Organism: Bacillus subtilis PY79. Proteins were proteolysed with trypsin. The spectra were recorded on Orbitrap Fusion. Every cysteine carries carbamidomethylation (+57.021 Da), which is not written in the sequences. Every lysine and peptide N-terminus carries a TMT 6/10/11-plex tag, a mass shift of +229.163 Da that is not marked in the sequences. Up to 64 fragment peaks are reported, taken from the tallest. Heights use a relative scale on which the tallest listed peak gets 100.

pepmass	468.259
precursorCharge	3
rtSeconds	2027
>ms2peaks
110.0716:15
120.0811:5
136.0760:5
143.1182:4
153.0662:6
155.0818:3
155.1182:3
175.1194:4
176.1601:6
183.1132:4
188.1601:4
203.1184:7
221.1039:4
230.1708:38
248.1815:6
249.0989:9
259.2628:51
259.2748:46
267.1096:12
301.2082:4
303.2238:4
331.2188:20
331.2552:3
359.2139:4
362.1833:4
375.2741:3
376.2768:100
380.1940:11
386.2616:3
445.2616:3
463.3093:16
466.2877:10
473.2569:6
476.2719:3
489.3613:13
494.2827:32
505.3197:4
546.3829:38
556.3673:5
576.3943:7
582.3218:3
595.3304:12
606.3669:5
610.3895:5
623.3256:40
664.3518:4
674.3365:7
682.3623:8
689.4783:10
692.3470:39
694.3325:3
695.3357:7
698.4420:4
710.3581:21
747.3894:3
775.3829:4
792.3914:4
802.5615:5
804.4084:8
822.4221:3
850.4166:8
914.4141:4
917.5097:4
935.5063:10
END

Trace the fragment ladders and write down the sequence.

The precursor at m/z 468.259, charge 3+, has a neutral mass of 1401.755 Da.

Stepping through the y ions from the C-terminus, beginning from water plus a proton (19.018):
y1 376.2768: +357.2590 = K(+229.16)
y2 489.3613: +113.0845 = L/I
y3 546.3829: +57.0216 = G
Difference between MH+ and the last y ion: 856.38 = a gap, not read here

b ions: N-terminus first, starting mass one proton (1.007):
b1 331.2188: +330.2115 = T with the terminal +229.16
b2 494.2827: +163.0639 = Y
b3 623.3256: +129.0429 = E
b4 710.3581: +87.0325 = S
b6 914.4141: +204.0560 = tentatively G + M(+15.99), order unknown
From the last b ion to the whole peptide (MH+ - H2O): 470.34 = tentatively K(+229.16) + L/I, order unknown

Given the precursor mass, the b ion at 710.3581 and the y ion at 546.3829 break bonds that are 147.03 apart: M(+15.99)

The peptide TYESM[Oxidation]GIK is the match, with a theoretical mass of 1401.758 Da. These steps cannot tell L from I.

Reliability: 0.99
What each peak is:
136.0760 Imm-Y
230.1708 whole tag
303.2238 a1+
331.2188 b1+
376.2768 y1+
466.2877 a2+
476.2719 b2-H2O+
489.3613 y2+
494.2827 b2+
546.3829 y3+
595.3304 a3+
623.3256 b3+
682.3623 a4+
692.3470 b4-H2O+
710.3581 b4+
850.4166 b6-CH4SO+
914.4141 b6+